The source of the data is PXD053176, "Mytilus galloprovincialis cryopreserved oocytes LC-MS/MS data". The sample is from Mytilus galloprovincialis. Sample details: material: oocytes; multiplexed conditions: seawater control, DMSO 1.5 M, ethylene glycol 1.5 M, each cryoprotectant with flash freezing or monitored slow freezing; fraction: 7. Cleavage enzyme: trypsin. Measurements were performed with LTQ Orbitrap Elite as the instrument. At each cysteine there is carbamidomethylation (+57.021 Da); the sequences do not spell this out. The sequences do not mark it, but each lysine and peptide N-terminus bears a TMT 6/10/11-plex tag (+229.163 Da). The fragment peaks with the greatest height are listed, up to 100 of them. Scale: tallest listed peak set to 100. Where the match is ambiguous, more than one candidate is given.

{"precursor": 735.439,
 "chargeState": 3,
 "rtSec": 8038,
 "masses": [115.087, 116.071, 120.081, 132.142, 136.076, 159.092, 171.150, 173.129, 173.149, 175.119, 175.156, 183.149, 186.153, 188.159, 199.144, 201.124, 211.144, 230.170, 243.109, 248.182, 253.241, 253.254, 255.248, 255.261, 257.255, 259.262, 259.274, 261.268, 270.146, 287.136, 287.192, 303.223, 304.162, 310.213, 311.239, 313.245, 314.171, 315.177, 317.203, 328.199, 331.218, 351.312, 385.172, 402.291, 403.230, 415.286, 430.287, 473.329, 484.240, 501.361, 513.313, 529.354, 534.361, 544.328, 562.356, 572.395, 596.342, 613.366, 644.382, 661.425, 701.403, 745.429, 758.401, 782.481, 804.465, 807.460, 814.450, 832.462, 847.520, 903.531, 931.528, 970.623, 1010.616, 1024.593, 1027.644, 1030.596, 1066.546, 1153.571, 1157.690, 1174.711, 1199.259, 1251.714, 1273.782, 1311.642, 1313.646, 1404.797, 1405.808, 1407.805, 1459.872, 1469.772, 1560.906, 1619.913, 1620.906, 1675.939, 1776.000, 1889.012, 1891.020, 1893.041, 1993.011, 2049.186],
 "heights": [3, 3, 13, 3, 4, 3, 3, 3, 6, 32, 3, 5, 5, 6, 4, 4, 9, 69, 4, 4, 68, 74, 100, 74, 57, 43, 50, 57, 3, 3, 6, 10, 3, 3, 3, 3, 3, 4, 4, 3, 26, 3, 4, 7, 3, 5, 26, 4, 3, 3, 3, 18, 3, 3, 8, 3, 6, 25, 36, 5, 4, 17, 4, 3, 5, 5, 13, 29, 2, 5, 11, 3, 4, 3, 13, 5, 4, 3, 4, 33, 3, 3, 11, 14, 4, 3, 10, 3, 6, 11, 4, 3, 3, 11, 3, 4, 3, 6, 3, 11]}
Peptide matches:
1) TVVDTSVVFGKPLVER 99%
Molecular formula: C95[13C]8H172N22[15N]2O28; Theoretical neutral mass: 2203.2982 Da; Share of listed intensity explained: 37%; Cleavages seen: 14 of 15; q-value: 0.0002; Organism: Mytilus galloprovincialis; Observed mass: 2203.295 Da
Annotation:
120.08  Imm-F
175.12  y1
230.17  intact tag
287.14  y2-NH3
303.22  a1
304.16  y2
310.21  int PLV
314.17  int VVD
331.22  b1
402.29  a2
403.23  y3
430.29  b2
501.36  a3
529.35  b3
562.36  int FGK
596.34  y5-NH3
613.37  y5
644.38  b4
661.43  int VFGK
745.43  b5
804.47  a6
814.45  b6-H2O
832.46  b6
903.53  a7
931.53  b7
970.62  y6
1010.62  y7-NH3
1027.64  y7
1030.60  b8
1157.69  y8-NH3
1174.71  y8
1273.78  y9
1459.87  y11